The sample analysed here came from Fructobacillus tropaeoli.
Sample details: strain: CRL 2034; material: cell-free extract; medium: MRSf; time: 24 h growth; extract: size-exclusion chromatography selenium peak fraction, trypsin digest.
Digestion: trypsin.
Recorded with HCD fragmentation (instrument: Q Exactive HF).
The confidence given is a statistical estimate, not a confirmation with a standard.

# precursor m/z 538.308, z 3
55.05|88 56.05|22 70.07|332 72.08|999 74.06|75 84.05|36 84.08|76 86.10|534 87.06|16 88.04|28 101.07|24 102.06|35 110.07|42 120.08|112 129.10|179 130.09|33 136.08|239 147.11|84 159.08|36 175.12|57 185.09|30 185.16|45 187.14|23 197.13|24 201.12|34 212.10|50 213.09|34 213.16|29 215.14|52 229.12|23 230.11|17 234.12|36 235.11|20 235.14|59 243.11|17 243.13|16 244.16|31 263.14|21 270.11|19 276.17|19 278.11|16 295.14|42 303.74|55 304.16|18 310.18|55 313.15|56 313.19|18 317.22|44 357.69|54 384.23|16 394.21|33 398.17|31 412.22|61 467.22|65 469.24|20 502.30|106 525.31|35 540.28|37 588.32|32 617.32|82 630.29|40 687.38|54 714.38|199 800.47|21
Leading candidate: FKPNTVLVPDGQGLK
Estimated confidence: confident
Monoisotopic mass: 1611.8984 Da; Share of listed intensity explained: 75%; Cleavages seen: 9 of 14; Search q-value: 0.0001; Stretches of unproven order: F1-K2, P3-T5, G11-Q12, G13-L14
Labelled peaks: 70.07: imm. P | 72.08: imm. V | 74.06: y1²⁺ | 84.05: imm. Q-NH3 | 84.08: imm. K-NH3 | 86.10: imm. L/I | 87.06: imm. N | 88.04: imm. D | 101.07: imm. Q | 120.08: imm. F | 129.10: y1-H2O | 130.09: y1-NH3 | 147.11: y1 | 185.09: int(PD-CO) | 185.16: int(VL-CO) | 197.13: int(VP) | 201.12: int(TV) | 212.10: int(PN) | 213.09: int(PD) | 213.16: int(VL) | 243.11: int(GQG) | 270.11: int(PDG) | 276.17: b2 | 295.14: int(PNT-H2O) | 313.15: int(PNT) | 317.22: y3 | 357.69: y7²⁺ | 398.17: int(PDGQ) | 412.22: int(PNTV) | 502.30: y5 | 525.31: int(PNTVL) | 588.32: b5 | 617.32: y6 | 687.38: b6 | 714.38: y7 | 800.47: b7